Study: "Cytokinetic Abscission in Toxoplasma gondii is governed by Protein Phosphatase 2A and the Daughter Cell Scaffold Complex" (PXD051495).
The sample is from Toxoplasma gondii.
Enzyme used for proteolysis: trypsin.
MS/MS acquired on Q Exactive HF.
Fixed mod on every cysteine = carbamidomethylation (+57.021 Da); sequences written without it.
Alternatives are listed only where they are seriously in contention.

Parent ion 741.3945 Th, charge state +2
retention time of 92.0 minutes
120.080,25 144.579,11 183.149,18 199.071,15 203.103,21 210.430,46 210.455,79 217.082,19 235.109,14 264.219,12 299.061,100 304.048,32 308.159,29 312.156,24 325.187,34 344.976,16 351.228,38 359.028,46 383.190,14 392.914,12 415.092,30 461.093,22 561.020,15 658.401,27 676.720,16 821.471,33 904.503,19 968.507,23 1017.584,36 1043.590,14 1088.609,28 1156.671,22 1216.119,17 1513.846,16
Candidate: ESIALM[Oxidation]YWLLAR
How sure: 0.90
Modified residues: oxidation on M6
Calculated monoisotopic mass: 1480.7748 Da
Share of listed intensity explained: 23%
Cleavages seen: 4 of 11
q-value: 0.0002
Protein: Small ribosomal subunit protein uS2 (Q8MPF7)
Residues: 170-181
Labelled peaks:
120.080,25(?) 144.579,11(?) 183.149,18(?) 199.071,15(b2-H2O) 203.103,21(?) 210.430,46(?) 210.455,79(?) 217.082,19(b2) 235.109,14(?) 264.219,12(?) 299.061,100(?) 304.048,32(?) 308.159,29(?) 312.156,24(b3-H2O) 325.187,34(?) 344.976,16(?) 351.228,38(?) 359.028,46(?) 383.190,14(b4-H2O) 392.914,12(?) 415.092,30(?) 461.093,22(?) 561.020,15(?) 658.401,27(y5) 676.720,16(?) 821.471,33(y6) 904.503,19(y7-CH4SO) 968.507,23(y7) 1017.584,36(y8-CH4SO) 1043.590,14(?) 1088.609,28(?) 1156.671,22(?) 1216.119,17(?) 1513.846,16(?)